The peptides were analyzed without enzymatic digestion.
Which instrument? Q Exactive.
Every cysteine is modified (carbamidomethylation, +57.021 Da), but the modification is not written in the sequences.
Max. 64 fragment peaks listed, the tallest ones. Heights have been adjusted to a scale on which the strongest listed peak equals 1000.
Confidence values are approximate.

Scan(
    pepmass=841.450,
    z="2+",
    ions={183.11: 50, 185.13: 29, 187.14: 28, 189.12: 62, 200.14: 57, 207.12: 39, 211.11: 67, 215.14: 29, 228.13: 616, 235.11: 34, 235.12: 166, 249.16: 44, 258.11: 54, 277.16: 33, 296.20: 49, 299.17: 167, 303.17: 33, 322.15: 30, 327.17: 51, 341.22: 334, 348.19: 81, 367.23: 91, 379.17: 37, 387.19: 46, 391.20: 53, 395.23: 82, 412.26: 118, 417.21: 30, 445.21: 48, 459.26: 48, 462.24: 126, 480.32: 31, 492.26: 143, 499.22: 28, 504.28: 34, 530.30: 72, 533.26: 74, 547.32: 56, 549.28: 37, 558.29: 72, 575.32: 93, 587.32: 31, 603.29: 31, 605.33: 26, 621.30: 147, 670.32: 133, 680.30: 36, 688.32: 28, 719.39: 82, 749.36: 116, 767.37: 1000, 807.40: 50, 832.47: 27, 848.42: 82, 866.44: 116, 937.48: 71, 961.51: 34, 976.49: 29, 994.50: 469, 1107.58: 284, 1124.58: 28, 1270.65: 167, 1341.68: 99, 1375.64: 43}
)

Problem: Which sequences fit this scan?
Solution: LNLAYIGAVPHSGIEQ
Estimated confidence: very strong

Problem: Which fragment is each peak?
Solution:
185.13,int. LA
200.14,a2
207.12,int. PH-CO
211.11,b2-NH3
228.13,b2
235.11,int. AY
235.12,int. PH
249.16,int. YI-CO
258.11,y2-H2O
277.16,int. YI
299.17,int. NLA
322.15,int. PHS
341.22,b3
348.19,int. LAY
379.17,int. PHSG
387.19,int. SGIE
395.23,b4-NH3
412.26,b4
462.24,int. NLAY
492.26,int. PHSGI
533.26,y5
547.32,a5
558.29,b5-NH3
575.32,b5
621.30,int. PHSGIE
670.32,y6
749.36,y7-H2O
767.37,y7
848.42,y8-H2O
866.44,y8
937.48,y9
976.49,y10-H2O
994.50,y10
1107.58,y11
1270.65,y12
1341.68,y13

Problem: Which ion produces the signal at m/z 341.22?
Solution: The peak at m/z 341.22 is b3: the first 3 residues (LNL), charge 1+.

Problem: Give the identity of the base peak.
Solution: The m/z 767.37 peak is y7, meaning the last 7 residues (PHSGIEQ), charge 1+.